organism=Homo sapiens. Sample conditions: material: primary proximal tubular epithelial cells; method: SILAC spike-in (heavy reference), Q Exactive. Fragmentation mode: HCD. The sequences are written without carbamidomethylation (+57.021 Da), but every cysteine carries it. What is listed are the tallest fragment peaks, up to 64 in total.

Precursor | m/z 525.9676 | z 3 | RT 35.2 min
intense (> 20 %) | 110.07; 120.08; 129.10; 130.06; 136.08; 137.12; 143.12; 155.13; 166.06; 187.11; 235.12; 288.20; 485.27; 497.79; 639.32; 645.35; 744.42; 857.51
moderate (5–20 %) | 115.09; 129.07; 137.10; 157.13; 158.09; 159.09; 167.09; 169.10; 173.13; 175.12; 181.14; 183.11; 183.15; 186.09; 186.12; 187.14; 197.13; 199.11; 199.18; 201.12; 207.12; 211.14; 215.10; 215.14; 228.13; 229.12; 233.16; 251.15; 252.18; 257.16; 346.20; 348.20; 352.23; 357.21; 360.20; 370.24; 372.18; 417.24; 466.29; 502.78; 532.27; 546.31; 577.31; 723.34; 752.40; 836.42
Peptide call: AGKLDPHLVLDQ(deam)LR
ID confidence: almost certain
Close rivals: none
Formula: C70H118N20O21
Calculated monoisotopic mass: 1574.8780 Da
Error: +1.9 ppm
Intensity explained: 40%
Cleavages seen: 12 of 13
Measured neutral mass: 1574.881 Da
Stretches of unproven order: A1-G2
Fragment annotation: 110.07 -> imm(H); 120.08 -> b3-18^2; 129.07 -> b2; 158.09 -> y1-17; 175.12 -> y1; 257.16 -> b3; 288.20 -> y2; 348.20 -> internal-PHL; 352.23 -> b4-18; 357.21 -> internal-KLD; 360.20 -> b7^2; 370.24 -> b4; 417.24 -> y3; 485.27 -> b5; 497.79 -> y8^2; 532.27 -> y4; 546.31 -> y9^2; 645.35 -> y5; 744.42 -> y6; 857.51 -> y7